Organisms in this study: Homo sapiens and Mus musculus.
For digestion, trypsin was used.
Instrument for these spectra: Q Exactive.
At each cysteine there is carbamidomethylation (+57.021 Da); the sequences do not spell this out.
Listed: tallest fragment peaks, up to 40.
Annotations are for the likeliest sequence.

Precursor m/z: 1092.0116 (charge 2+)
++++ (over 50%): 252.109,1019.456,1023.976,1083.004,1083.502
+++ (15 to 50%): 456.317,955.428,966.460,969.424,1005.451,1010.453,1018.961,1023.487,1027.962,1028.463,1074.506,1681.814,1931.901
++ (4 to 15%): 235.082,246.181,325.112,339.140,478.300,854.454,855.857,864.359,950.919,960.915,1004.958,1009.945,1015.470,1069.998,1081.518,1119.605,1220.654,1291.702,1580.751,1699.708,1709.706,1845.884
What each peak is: -
Best hit: no confident match
Observed mass: 2182.009 Da